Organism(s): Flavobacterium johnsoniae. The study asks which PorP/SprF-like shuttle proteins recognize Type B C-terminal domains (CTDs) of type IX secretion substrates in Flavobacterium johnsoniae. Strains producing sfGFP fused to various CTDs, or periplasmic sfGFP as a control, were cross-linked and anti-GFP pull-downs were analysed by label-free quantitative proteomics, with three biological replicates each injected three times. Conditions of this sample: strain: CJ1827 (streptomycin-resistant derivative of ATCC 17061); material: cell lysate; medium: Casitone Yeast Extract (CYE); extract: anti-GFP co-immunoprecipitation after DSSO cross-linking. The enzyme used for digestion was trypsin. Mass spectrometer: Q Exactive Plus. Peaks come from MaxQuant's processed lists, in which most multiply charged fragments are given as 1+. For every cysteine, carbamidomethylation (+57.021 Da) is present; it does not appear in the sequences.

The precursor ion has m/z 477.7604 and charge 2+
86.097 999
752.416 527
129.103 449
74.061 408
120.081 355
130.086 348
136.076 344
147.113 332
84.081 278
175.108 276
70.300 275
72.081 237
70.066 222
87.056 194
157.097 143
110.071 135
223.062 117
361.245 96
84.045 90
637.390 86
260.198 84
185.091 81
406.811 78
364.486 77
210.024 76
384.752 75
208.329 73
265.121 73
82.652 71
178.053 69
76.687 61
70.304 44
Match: TTDIYTLK
Assignment confidence: 0.98
PTMs: none
Elemental formula: C43H71N9O15
Precursor mass error: -0.7 ppm
Bonds covered: 5 of 7
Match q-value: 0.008
Protein: alpha-L-rhamnosidase (BKM63_19730, A0A1J7CF70)
Taxon: Flavobacterium johnsoniae
Measured neutral mass: 953.506 Da
Order not fixed by the main ion series: I4-Y5
Interpreted peaks: 147.113 (y1), 260.198 (y2), 361.245 (y3), 637.390 (y5), 752.416 (y6), 129.103 (y1-H2O), 130.086 (y1-NH3), 185.091 (b2-H2O), 74.061 (a1), 175.108 (a2), 84.081 (imm. K-NH3), 86.097 (imm. L/I), 136.076 (imm. Y)